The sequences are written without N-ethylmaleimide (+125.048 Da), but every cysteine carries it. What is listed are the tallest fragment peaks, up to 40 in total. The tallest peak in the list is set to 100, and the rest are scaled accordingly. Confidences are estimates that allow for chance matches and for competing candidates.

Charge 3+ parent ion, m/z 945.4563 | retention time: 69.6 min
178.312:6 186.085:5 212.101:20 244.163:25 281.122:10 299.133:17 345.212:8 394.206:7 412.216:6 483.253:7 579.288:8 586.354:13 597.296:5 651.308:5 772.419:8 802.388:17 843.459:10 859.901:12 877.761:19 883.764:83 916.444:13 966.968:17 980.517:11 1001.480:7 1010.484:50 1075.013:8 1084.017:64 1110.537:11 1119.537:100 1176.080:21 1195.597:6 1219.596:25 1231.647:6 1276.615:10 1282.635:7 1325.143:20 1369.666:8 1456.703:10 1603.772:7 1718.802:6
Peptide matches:
  ANPNSIAFSTLDFSSSSQHAADAGLTPK - very high, 99%
Molecular formula: C122H188N34O44; Calculated mass: 2833.3519 Da; Explained intensity: 94%; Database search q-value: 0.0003; Stretches of unproven order: A1-N2, S17-Q18, A21-D22, A23-L25, P27-K28
Peaks accounted for: y2 at 244.163 | y3 at 345.212 | y6 at 586.354 | y8 at 772.419 | y9 at 843.459 | y10 at 980.517 | y12 at 1195.597 | y13 at 1282.635 | y14 at 1369.666 | y15 at 1456.703 | y16 at 1603.772 | y16^2+ at 802.388 | y17 at 1718.802 | y17^2+ at 859.901 | y18^2+ at 916.444 | y19^2+ at 966.968 | y20^2+ at 1010.484 | y21^2+ at 1084.017 | y22^2+ at 1119.537 | y23^2+ at 1176.080 | y24^2+ at 1219.596 | y25^2+ at 1276.615 | y26^2+ at 1325.143 | y26^3+ at 883.764 | b2 at 186.085 | b6 at 597.296 | y20-H2O^2+ at 1001.480 | y21-H2O^2+ at 1075.013 | y22-H2O^2+ at 1110.537 | b6-H2O at 579.288 | b7-NH3 at 651.308 | internal NP at 212.101 | internal PNS-H2O at 281.122 | internal PNS at 299.133 | internal PNSI at 412.216 | internal PNSIA at 483.253

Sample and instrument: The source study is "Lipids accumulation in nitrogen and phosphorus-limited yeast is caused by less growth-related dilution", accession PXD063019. The study's record names Yarrowia lipolytica and Rhodotorula toruloides. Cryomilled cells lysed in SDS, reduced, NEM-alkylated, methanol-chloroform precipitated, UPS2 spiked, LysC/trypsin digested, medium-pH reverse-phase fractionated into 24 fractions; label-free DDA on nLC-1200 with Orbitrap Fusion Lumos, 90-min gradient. Sample conditions: strain: IFO0880; material: cells; method: label-free data-dependent acquisition, Orbitrap Fusion Lumos. The digest was prepared with trypsin. Precursors were fragmented using HCD.